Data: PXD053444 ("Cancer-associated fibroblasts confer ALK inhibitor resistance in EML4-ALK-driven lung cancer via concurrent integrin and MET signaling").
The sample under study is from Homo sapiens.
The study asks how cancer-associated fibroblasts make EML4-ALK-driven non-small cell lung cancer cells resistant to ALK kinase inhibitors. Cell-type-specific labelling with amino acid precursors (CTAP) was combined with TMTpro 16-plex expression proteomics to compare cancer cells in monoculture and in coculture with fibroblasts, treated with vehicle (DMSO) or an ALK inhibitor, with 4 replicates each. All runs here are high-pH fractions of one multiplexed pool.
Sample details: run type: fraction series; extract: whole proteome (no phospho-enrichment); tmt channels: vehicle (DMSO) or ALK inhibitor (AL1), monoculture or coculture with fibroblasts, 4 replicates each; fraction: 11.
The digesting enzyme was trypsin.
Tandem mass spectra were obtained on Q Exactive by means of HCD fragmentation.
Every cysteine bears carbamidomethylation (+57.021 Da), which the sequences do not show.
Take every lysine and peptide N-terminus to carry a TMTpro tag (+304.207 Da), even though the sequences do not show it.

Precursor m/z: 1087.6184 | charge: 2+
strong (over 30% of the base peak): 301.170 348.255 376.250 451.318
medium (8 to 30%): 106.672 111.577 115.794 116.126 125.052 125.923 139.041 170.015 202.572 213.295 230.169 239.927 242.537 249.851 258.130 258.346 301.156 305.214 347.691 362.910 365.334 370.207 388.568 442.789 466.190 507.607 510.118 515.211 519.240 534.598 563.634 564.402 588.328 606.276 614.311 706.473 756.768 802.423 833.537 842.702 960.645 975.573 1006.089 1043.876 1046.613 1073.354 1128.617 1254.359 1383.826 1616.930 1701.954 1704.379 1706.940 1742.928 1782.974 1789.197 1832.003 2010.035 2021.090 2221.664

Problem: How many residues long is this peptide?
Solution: 16 residues long.

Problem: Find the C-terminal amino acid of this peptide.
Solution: Lysine [K].

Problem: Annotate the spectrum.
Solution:
451.318  y1
564.402  y2
706.473  y4
975.573  y7
1046.613  y8
376.250  b1
588.328  b3
802.423  b5
1128.617  b8
348.255  a1
305.214  intact tag

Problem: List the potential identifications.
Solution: APDVDVNIAGPDAALK
Estimated confidence: 99%
Other candidates: none